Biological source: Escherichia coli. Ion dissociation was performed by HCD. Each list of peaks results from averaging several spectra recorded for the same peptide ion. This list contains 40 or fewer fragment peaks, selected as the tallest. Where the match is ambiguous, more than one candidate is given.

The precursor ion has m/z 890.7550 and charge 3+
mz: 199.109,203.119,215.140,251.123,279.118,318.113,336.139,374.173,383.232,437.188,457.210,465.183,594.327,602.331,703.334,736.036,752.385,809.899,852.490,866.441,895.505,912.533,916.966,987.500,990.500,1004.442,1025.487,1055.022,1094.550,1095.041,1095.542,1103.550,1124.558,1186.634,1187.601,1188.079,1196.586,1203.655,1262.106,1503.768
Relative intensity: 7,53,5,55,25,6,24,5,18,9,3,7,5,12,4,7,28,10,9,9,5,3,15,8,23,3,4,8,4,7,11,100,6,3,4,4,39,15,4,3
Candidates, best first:
#1 FMGEPEFTIDNADQYPEILRER	0.99
Formula: C118H176N30O39S | Bond coverage: 12 of 21 | Protein: Glycine--tRNA ligase beta subunit (glyS, P00961) | Position in protein: 191-212 | Protein's organism: Escherichia coli | Order not shown by the fragments: N11-D13, Q14-Y15, P16-R22
Interpreted peaks: 215.140: int TI; 251.123: a2; 279.118: b2; 318.113: int MGE; 336.139: b3; 374.173: int PEF; 437.188: a4; 465.183: b4; 602.331: y9++; 703.334: int PEFTID; 752.385: y12++; 809.899: y13++; 866.441: y14++; 895.505: y7-NH3; 912.533: y7; 916.966: y15++; 990.500: y16++; 1055.022: y17++; 1094.550: y18-H2O++; 1095.041: y18-NH3++; 1095.542: y18-NH3++ isotope; 1103.550: y18++; 1186.634: y9-NH3; 1196.586: y20++; 1203.655: y9; 1262.106: y21++; 1503.768: y12